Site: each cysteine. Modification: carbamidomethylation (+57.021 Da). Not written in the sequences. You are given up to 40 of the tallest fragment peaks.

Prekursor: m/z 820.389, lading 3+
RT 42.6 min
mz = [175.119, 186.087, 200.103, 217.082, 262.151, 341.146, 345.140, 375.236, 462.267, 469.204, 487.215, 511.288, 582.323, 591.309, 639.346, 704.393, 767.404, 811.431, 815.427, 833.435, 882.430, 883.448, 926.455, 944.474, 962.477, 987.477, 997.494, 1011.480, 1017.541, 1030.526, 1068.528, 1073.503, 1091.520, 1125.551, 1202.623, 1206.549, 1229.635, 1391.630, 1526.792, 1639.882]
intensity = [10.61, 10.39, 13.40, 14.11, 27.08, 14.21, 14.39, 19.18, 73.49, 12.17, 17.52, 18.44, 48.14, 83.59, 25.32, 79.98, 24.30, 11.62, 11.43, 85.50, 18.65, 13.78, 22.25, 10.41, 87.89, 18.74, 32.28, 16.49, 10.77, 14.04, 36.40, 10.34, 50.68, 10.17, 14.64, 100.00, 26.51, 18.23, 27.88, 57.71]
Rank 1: AASEQPKVDAAGQDEEELESLSR
Estimated probability: 99%
Other contenders: nothing close
Elemental formula: C100H163N29O43 | Calculated monoisotopic mass: 2458.1460 Da | Explained intensity: 78% | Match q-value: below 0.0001 | Protein: Dynactin subunit (SMACR_01640, A0A8S9A536) | Position in protein: 144-166 | Organism: Sordaria macrospora | Neutral mass: 2458.145 Da | Residues the ladder does not order: A1-Q5, P6-V8
Peak assignments: 175.119 = y1, 262.151 = y2, 375.236 = y3, 462.267 = y4, 591.309 = y5, 704.393 = y6, 833.435 = y7, 962.477 = y8, 1091.520 = y9, 1206.549 = y10, 1391.630 = y12, 487.215 = b5, 811.431 = b8, 926.455 = b9, 997.494 = b10, 1068.528 = b11, 1125.551 = b12, 815.427 = y7-H2O, 944.474 = y8-H2O, 1073.503 = y9-H2O, 341.146 = b4-H2O, 469.204 = b5-H2O, 186.087 = int. GQ, 200.103 = int. AAG, 217.082 = int. SE, 345.140 = int. SEQ, 511.288 = int. PKVDA, 582.323 = int. PKVDAA

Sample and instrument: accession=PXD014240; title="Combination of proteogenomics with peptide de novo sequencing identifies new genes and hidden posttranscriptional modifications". Species: Sordaria macrospora. Cleavage enzyme: trypsin.